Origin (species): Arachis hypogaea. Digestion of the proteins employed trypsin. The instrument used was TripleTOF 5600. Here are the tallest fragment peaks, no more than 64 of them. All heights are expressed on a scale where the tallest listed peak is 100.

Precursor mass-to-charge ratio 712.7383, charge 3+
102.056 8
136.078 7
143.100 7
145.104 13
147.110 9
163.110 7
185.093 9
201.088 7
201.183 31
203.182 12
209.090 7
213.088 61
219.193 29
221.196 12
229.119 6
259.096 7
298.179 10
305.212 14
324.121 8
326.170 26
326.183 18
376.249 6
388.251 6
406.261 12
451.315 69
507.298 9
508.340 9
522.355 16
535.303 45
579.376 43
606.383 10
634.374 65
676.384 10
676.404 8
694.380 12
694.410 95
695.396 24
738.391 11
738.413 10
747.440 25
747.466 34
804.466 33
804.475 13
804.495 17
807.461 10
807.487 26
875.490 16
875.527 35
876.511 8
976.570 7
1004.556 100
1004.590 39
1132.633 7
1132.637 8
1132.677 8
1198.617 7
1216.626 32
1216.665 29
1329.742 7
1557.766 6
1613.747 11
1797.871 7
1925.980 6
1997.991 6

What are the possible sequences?
[iTRAQ8plex]-TEVLGAEPDLLN[Deamidated]GAK[iTRAQ8plex], probability 0.99

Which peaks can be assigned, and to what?
imm(E): 102.056
int PD-CO: 185.093
int AE: 201.088
int PD: 213.088
int EV: 229.119
cleaved tag: 305.212
int PDL: 326.170
b1: 406.261
y1: 451.315
a2: 507.298
y2: 522.355
b2: 535.303
y3: 579.376
a3: 606.383
b3: 634.374
y4: 694.410
b4: 747.466
b5: 804.475
y5: 807.487
b6: 875.527
b7: 1004.556
y8: 1132.637
b9-H2O: 1198.617
b9: 1216.626
b10: 1329.742

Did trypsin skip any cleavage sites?
None were missed.

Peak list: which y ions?
y1, y2, y3, y4, y5 and y8.